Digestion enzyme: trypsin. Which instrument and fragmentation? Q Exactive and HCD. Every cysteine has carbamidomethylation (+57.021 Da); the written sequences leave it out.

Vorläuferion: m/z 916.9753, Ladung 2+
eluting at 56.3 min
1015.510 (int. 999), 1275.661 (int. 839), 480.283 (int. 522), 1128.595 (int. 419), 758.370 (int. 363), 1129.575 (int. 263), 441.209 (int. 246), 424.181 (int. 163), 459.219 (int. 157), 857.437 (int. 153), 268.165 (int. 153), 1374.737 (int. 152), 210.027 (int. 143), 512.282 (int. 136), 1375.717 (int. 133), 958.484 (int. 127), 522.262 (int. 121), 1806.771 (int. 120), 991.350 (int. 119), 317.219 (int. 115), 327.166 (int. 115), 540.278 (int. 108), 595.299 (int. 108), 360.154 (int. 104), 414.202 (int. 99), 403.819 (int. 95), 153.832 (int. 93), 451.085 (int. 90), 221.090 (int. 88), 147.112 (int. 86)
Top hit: VGTNSVFLGTVYDYGIK (confidence 0.99)
Modified residues: none
Formula: C85H129N19O26
Calculated monoisotopic mass: 1831.9356 Da
Intensity explained: 71%
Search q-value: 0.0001
Ion assignments:
  147.11 y1
  317.22 y3
  480.28 y4
  595.30 y5
  758.37 y6
  857.44 y7
  958.48 y8
  1015.51 y9
  1128.60 y10
  1275.66 y11
  1374.74 y12
  459.22 b5
  441.21 b5-H2O
  540.28 b6-H2O
  221.09 int(YG)
  360.15 int(GTNS)